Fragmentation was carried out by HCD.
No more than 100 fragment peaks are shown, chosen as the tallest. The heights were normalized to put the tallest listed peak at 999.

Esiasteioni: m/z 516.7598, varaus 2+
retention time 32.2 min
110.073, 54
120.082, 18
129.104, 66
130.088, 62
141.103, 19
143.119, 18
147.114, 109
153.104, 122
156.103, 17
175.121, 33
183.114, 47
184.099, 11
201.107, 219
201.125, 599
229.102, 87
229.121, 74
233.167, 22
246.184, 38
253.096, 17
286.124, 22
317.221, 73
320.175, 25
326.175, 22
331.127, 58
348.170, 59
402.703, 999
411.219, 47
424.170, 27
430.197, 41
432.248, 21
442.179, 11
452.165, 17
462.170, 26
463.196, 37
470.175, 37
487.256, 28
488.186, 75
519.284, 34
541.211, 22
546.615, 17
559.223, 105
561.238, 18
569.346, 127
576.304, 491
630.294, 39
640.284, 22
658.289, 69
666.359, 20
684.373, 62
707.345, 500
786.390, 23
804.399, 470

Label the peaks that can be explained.
147.114: y1
246.184: y2
317.221: y3
432.248: y4
519.284: y5
576.304: y6
707.345: y7
804.399: y8
402.703: y8^2+
229.121: b2
326.175: b3
129.104: y1-H2O
130.088: y1-NH3
786.390: y8-H2O
201.125: a2
201.107: PM-CO internal
229.102: PM internal
286.124: PMG internal
331.127: GSDA internal
488.186: PMGSD internal
559.223: PMGSDA internal

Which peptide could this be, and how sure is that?
DLPMGSDAVK 99%

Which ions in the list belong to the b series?
b2 and b3.